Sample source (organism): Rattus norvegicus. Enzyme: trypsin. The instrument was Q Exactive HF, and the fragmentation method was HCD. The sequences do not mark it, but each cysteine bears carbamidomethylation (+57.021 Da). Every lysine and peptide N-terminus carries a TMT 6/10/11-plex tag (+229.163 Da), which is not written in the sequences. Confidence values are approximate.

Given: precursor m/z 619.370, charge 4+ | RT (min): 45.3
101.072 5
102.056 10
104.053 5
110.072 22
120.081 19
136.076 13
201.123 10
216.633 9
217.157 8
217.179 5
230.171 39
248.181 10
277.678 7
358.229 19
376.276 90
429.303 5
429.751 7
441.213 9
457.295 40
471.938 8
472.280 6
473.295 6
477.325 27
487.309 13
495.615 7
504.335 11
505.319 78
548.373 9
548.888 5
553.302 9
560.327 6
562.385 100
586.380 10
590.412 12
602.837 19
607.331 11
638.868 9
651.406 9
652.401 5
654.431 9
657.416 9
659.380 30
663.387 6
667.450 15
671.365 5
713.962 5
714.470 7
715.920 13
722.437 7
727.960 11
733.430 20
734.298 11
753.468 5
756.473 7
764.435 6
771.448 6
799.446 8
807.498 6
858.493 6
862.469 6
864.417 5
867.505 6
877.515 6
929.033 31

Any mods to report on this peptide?
Modifications to report: none.

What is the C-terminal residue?
Lysine (K).

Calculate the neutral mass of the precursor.
Using (m/z − 1.00728) × 4, the mass is 2473.451 Da.

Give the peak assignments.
{"376.276": "y(1)", "505.319": "y(2)", "733.430": "y(4)", "862.469": "y(5)", "358.229": "b(1)", "457.295": "b(2)", "562.385": "b(6)++", "654.431": "b(8)++", "727.960": "b(9)++", "756.473": "b(10)++", "929.033": "b(13)++", "487.309": "y(2)-H2O", "429.303": "a(2)", "101.072": "immonium Q", "102.056": "immonium E", "120.081": "immonium F", "230.171": "cleaved tag"}

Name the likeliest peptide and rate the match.
1. QVPIVKPSFGTEDLEK (prob. 0.99)

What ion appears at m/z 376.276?
m/z 376.276 is assigned as y(1), that is, the last residue (K), charge 1+.

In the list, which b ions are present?
b1, b2, b6, b8, b9, b10 and b13.

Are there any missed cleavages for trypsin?
It has none.